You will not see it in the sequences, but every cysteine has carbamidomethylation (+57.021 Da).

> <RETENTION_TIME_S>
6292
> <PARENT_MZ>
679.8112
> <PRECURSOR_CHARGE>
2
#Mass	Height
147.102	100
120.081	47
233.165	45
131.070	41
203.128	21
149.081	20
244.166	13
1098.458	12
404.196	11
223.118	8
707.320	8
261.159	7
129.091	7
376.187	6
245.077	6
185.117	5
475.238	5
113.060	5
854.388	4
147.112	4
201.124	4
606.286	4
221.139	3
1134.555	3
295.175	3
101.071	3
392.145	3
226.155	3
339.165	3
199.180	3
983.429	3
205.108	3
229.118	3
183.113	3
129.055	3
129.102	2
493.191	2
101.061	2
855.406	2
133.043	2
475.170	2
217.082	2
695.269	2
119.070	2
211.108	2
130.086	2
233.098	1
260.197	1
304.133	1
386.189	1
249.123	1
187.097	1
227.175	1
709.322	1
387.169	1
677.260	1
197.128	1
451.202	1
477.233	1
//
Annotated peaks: 120.081 F immonium; 129.102 y1-H2O; 130.086 y1-NH3; 133.043 C(cam) immonium; 147.112 y1; 226.155 y2-H2O; 233.165 a2; 244.166 y2; 261.159 b2; 304.133 int(TMA); 376.187 b3; 387.169 y3-NH3; 392.145 int(DEF); 404.196 y3; 451.202 int(FTMA); 475.238 y4; 493.191 int(DEFT); 707.320 y6; 854.388 y7; 983.429 y8; 1098.458 y9
Sequences that fit:
1. FIDEFTMACPK (0.99)
Modified residues: only the fixed ones
Formula: C61H91N13O18S2
Precursor error: +2.4 ppm
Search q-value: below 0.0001
Taxon: Chlamydomonas reinhardtii
Residues whose order the peaks leave open: F1-I2, T6-M7

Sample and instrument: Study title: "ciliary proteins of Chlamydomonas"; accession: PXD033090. Source species: Chlamydomonas reinhardtii. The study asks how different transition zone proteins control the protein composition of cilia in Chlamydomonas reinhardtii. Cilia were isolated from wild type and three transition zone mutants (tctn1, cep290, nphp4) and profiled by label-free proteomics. Recorded for this sample: strain: 21gr (CC-1690, mt+); genotype: wild type; material: cilia. The proteins underwent trypsin digestion. The instrument in this experiment was Q Exactive HF; ions were fragmented by HCD.